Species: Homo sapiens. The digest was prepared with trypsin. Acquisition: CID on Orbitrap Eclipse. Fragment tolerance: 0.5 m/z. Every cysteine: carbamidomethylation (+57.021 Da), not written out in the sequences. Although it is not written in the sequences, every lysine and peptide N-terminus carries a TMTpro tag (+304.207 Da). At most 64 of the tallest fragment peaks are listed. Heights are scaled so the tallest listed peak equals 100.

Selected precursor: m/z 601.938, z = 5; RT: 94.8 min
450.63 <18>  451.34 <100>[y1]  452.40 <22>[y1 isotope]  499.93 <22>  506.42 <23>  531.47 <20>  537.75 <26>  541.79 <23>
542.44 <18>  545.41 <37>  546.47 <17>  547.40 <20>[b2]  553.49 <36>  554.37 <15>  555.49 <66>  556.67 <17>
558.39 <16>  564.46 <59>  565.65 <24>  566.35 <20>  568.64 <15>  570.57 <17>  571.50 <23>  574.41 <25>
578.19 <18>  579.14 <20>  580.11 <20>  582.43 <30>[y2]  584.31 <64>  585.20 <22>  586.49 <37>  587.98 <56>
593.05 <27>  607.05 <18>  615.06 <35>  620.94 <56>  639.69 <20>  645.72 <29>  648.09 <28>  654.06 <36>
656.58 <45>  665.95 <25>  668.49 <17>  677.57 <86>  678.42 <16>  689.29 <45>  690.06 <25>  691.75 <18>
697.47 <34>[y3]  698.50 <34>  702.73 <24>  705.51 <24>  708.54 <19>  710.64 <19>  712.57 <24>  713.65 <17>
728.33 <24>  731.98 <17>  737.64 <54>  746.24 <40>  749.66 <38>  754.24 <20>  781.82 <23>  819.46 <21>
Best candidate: LEAQHQALVTLWHQLHVDMK [0.99]
Mods: only the fixed ones
Elemental formula: C124[13C]14H219N33[15N]4O35S
Intensity explained: 11%
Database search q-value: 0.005
Source protein: Plectin (PLEC, Q15149)
Observed mass: 3004.654 Da